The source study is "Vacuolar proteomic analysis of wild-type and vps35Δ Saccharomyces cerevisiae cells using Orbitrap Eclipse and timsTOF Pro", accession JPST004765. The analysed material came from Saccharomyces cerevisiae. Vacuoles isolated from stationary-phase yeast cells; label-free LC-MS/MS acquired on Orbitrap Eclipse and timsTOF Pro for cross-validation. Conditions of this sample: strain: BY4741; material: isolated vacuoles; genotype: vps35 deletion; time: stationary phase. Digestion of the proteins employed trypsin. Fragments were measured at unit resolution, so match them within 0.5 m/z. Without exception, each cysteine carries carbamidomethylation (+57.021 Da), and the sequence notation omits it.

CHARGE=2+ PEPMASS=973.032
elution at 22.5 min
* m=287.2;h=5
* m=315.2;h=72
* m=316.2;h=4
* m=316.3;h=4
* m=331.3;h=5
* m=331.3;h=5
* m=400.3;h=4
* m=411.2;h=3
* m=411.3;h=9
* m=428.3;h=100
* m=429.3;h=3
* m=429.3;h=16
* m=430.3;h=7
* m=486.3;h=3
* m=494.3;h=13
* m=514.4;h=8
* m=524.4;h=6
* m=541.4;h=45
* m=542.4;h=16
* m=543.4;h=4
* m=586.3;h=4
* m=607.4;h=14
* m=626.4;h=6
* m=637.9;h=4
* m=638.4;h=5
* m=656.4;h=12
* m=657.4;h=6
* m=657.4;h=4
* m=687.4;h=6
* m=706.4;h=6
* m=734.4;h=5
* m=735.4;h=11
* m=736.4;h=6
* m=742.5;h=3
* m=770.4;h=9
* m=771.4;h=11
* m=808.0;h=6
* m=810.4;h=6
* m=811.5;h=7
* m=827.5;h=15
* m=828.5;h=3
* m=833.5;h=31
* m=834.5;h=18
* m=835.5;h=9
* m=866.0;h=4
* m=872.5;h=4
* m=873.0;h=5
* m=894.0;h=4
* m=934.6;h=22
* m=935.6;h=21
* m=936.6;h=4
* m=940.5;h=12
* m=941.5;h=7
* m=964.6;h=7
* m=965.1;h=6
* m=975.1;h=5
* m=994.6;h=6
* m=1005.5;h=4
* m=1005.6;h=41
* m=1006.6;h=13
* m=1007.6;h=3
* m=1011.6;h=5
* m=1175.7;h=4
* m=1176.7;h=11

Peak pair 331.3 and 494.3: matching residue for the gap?
The observed gap, 163.0, agrees with the residue mass of tyrosine (Y), 163.1.

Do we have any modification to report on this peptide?
Negative.

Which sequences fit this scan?
NSLIIDNGIATPELYALK - 99%

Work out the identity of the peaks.
331.3 [y3] | 494.3 [y4] | 607.4 [y5] | 736.4 [y6] | 833.5 [y7] | 934.6 [y8] | 1005.6 [y9] | 1175.7 [y11] | 872.5 [y16^2+] | 315.2 [b3] | 428.3 [b4] | 541.4 [b5] | 656.4 [b6] | 770.4 [b7] | 827.5 [b8] | 940.5 [b9] | 1011.6 [b10] | 411.3 [b4-NH3] | 524.4 [b5-NH3] | 638.4 [b6-H2O] | 810.4 [b8-NH3] | 994.6 [b10-NH3] | 287.2 [a3] | 400.3 [a4] | 742.5 [a7] | 429.3 [b4 isotope] | 542.4 [b5 isotope] | 657.4 [b6 isotope] | 828.5 [b8 isotope] | 834.5 [y7 isotope] | 941.5 [b9 isotope] | 1006.6 [y9 isotope]

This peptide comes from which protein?
Serine/threonine-protein kinase ENV7 (ENV7, Q12003), residues 52 to 69.

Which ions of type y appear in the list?
y3, y4, y5, y6, y7, y8, y9, y11 and y16.